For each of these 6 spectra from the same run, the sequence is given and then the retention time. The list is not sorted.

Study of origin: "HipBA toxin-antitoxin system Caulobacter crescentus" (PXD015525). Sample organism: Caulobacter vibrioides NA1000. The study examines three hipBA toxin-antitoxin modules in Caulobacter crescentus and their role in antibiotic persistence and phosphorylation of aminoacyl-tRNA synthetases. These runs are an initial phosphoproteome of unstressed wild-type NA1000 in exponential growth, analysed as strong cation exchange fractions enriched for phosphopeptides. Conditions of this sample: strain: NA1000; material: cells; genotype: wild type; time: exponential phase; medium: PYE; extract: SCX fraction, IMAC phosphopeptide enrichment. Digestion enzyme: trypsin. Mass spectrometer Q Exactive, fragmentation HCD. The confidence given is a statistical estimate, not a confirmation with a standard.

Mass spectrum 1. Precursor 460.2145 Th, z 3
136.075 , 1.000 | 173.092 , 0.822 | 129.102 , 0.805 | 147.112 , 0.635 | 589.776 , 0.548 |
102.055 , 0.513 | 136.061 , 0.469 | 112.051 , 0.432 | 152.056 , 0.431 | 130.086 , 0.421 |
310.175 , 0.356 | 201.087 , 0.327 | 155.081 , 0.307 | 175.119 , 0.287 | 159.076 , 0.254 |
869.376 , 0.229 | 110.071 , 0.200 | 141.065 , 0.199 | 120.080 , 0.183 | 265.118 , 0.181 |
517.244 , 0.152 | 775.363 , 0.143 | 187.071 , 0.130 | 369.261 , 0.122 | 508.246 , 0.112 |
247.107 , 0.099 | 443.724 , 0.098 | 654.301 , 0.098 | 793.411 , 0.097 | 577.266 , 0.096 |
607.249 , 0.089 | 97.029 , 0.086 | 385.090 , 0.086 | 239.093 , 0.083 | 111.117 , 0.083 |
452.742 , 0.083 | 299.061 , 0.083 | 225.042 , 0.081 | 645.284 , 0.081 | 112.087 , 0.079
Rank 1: AEYEQRYEYK
Probability correct: 99%
Peak identities: 102.055 immonium E | 112.087 immonium R-NH3 | 129.102 y1-H2O | 130.086 y1-NH3 | 136.075 immonium Y | 147.112 y1 | 173.092 a2 | 201.087 b2 | 310.175 y2 | 443.724 y6++ | 508.246 y7++ | 589.776 y8++ | 654.301 y9++
RT: 14.7 min

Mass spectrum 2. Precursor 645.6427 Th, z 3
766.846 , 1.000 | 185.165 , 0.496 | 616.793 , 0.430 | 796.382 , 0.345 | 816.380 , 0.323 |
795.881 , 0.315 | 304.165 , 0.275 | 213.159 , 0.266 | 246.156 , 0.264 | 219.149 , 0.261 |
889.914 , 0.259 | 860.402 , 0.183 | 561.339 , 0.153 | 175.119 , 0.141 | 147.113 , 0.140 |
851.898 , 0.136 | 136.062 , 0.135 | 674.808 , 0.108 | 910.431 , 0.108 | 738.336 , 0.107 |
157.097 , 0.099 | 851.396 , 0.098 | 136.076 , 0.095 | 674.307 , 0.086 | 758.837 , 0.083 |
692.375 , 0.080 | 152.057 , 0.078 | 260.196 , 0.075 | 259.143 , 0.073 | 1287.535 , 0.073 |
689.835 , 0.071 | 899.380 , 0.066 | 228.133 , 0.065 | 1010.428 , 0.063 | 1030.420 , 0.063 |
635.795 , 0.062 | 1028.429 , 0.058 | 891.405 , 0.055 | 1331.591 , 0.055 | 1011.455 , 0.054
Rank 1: GVFVGQDGYGNRYFEAR
Probability correct: 99%
Peak identities: 136.076 immonium Y | 157.097 b2 | 175.119 y1 | 246.156 y2 | 304.165 b3 | 616.793 y10++ | 674.307 y11++ | 674.808 y11++ M+1 | 738.336 y12++ | 766.846 y13++ | 816.380 y14++ | 889.914 y15++
RT: 22.9 min

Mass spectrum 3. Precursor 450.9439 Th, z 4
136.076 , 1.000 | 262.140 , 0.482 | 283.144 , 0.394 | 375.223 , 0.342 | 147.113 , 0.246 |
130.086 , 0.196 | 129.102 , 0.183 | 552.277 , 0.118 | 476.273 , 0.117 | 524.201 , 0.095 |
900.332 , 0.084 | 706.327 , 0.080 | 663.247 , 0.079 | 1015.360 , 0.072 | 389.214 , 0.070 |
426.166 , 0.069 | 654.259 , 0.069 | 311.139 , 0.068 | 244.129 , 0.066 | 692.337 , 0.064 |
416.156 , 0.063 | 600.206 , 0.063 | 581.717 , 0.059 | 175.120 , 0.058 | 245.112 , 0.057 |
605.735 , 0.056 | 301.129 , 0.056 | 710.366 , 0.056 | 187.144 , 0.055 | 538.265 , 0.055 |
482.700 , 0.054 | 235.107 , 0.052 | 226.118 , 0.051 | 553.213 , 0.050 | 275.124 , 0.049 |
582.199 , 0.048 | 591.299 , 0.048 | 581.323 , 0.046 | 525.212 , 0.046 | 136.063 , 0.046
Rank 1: YFDYHHTMDDTLDK
Probability correct: 99%
Peak identities: 129.102 y1-H2O | 130.086 y1-NH3 | 136.076 immonium Y | 147.113 y1 | 244.129 y2-H2O | 245.112 y2-NH3 | 262.140 y2 | 275.124 int(HH) | 283.144 a2 | 301.129 int(YH) | 311.139 b2 | 375.223 y3 | 416.156 int(DYH) | 426.166 b3 | 476.273 y4 | 482.700 b7++ | 553.213 int(DYHH) | 591.299 y5 | 605.735 b9++ | 663.247 b10++ | 706.327 y6
RT: 20.3 min

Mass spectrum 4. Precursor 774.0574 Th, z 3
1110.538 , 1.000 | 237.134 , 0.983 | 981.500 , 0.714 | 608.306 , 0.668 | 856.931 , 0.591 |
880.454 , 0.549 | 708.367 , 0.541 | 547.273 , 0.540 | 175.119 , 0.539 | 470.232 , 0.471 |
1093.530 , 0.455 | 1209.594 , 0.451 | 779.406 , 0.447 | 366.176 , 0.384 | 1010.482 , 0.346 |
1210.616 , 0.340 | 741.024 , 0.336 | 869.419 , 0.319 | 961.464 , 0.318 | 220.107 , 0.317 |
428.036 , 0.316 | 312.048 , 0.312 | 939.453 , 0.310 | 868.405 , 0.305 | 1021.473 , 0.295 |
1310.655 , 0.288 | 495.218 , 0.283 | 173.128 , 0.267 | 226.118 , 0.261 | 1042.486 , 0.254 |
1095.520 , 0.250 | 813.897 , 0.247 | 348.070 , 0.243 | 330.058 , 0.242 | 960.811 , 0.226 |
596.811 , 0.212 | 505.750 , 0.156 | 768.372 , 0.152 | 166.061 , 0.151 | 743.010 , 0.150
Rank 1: VHEELPYAATVETTAFEERK
Probability correct: 99%
Peak identities: 237.134 b2 | 366.176 b3 | 470.232 b8++ | 495.218 b4 | 505.750 b9++ | 547.273 b10-H2O++ | 596.811 b11-H2O++ | 608.306 b5 | 708.367 y5 | 741.024 y19+++ | 768.372 precursor-NH3+++ | 779.406 y6 | 856.931 y15++ | 868.405 b7 | 880.454 y7 | 939.453 b8 | 981.500 y8 | 1010.482 b9 | 1093.530 b10-H2O | 1110.538 y9 | 1209.594 y10 | 1210.616 b11 | 1310.655 y11
RT: 23.4 min

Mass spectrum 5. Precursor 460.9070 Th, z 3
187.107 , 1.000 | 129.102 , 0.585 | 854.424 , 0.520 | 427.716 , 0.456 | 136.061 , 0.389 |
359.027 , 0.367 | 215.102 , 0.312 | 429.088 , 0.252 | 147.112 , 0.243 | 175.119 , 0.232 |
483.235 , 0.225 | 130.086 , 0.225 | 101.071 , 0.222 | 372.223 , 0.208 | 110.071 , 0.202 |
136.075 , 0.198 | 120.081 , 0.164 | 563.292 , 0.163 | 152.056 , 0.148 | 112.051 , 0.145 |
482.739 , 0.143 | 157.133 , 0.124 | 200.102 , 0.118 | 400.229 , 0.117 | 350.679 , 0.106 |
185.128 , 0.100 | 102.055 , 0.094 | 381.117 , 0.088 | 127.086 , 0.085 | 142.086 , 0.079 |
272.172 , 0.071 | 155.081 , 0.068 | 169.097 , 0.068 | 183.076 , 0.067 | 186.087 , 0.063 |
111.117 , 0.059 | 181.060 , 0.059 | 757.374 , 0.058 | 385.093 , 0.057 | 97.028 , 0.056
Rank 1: DVIAQPGHYGAPR
Probability correct: 99%
Peak identities: 101.071 immonium Q | 110.071 immonium H | 127.086 int(PG-CO) | 136.075 immonium Y | 155.081 int(PG) | 157.133 int(IA-CO) | 169.097 int(AP) | 175.119 y1 | 185.128 int(IA) | 187.107 a2 | 200.102 int(AQ) | 215.102 b2 | 272.172 y2 | 350.679 y6++ | 400.229 y4 | 427.716 y8++ | 483.235 y9-NH3++ | 563.292 y5 | 757.374 y7 | 854.424 y8
RT: 16.2 min

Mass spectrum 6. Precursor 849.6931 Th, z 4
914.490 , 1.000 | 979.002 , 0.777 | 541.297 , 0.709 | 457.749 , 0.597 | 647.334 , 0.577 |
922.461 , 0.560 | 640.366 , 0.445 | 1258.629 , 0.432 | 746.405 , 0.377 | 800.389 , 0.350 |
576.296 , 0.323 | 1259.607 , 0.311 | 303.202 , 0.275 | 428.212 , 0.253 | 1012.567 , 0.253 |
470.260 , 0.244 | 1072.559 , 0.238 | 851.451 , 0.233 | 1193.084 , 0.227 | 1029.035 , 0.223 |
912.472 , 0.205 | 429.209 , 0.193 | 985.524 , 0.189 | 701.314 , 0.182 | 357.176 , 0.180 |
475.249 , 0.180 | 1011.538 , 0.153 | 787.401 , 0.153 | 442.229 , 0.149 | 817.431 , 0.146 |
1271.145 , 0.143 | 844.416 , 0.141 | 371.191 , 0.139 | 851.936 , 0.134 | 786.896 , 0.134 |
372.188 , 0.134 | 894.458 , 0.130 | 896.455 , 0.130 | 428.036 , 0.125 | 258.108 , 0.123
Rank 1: AVADALVSQGVSQNVLGVDWKGESAPAVATGDGVK
Probability correct: 99%
Peak identities: 258.108 int(ADA) | 303.202 y3 | 357.176 b4 | 371.191 int(ADAL) | 372.188 int(VSQG) | 428.212 b5 | 429.209 int(VSQN) | 457.749 y10++ | 475.249 y5 | 541.297 b6 | 576.296 y6 | 640.366 b7 | 647.334 y7 | 746.405 y8 | 786.896 y16++ | 787.401 y16++ M+1 | 817.431 y9 | 844.416 y17++ | 894.458 b10-H2O | 912.472 b10 | 914.490 y10 | 922.461 y19++ | 979.002 y20++ | 985.524 y11 | 1011.538 b11 | 1072.559 y12 | 1258.629 y14 | 1271.145 y26++
RT: 27.2 min